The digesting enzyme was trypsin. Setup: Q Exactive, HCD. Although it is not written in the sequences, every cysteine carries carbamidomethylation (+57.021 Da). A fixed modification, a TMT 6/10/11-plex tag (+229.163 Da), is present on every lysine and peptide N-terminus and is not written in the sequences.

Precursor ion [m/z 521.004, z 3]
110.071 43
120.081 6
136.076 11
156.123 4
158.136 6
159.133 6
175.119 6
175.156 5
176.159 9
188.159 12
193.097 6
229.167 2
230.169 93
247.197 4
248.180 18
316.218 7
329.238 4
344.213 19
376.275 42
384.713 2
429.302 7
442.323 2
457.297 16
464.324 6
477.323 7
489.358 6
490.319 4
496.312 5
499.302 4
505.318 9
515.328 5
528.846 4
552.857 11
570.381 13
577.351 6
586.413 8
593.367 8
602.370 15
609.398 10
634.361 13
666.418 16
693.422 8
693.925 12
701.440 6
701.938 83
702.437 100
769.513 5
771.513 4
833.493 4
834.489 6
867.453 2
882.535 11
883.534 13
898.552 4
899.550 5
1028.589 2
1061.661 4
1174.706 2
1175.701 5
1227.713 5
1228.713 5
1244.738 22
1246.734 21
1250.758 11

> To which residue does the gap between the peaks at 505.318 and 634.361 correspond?
Between the peaks lies a gap of 129.043, matching glutamate (E), for which the residue mass is 129.043.

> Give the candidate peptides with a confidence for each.
NLLKEEK (firm, 99%)

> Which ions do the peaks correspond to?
{"tag ion": 230.169, "a1+": 316.218, "b1+": 344.213, "y1+": 376.275, "a2+": 429.302, "b2+": 457.297, "b4++": 464.324, "y4++": 496.312, "y2+": 505.318, "parent-NH3+++": 515.328, "b5++": 528.846, "y5++": 552.857, "b3+": 570.381, "b6++": 593.367, "y6++": 609.398, "y3+": 634.361}

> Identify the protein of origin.
Protein regulator of cytokinesis 1 (PRC1, O43663), residues 384 to 390 (shared; other genes: 1).